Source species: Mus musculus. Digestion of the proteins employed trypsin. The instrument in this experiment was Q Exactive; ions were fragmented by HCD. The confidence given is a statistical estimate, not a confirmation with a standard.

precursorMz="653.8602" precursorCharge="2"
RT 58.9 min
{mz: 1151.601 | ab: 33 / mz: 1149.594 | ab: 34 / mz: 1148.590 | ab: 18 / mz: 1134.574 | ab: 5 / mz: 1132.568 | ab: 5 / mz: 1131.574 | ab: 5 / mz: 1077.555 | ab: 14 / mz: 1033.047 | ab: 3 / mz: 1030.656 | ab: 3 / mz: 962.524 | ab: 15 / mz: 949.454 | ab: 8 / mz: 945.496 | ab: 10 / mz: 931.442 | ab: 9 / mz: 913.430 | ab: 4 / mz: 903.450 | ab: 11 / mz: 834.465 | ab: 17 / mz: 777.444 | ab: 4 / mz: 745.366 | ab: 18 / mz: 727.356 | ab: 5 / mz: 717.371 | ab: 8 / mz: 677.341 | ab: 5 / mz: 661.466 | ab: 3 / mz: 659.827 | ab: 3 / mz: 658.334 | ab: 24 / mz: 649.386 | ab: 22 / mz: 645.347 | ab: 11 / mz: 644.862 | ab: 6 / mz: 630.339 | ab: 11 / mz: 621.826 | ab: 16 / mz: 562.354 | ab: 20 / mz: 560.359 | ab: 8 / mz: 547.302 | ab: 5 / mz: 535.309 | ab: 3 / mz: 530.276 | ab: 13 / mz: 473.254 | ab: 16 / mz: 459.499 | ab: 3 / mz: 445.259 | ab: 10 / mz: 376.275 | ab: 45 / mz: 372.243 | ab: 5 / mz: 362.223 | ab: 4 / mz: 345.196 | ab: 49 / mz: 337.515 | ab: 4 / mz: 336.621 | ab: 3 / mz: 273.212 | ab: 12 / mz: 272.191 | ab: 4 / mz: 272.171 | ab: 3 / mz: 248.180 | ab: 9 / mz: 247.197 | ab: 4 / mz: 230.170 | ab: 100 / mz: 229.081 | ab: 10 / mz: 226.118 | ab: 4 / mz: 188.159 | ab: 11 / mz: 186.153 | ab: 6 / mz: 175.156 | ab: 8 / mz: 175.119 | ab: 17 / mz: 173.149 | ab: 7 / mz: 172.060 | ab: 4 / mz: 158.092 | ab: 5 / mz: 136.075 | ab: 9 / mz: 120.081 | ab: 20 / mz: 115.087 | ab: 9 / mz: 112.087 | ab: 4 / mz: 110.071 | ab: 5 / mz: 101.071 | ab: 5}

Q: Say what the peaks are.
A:
- 376.275: y1 +K[TMT6plex]
- 562.354: y2 +W
- 649.386: y3 +S
- 777.444: y4 +Q
- 834.465: y5 +G
- 962.524: y6 +Q
- 345.196: b1 +[TMT6plex]-D
- 473.254: b2 +Q
- 530.276: b3 +G
- 658.334: b4 +Q
- 745.366: b5 +S
- 931.442: b6 +W
- 945.496: y6-NH3
- 727.356: b5-H2O
- 913.430: b6-H2O
- 445.259: a2
- 630.339: a4
- 717.371: a5
- 903.450: a6
- 645.347: p-NH3 2+
- 101.071: imm. Q
- 230.170: whole tag

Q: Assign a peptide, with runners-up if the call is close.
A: [TMT6plex]-DQGQSWK[TMT6plex]
Estimated probability: 99%

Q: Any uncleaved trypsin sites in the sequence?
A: Missed cleavages: none.

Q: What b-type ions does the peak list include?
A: b1, b2, b3, b4, b5 and b6.

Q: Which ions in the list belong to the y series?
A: y1, y2, y3, y4, y5 and y6.

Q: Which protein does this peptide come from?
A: Glutathione S-transferase P 2 (Gstp2, P46425), residues 24 to 30; number of other genes with the same peptide: 2.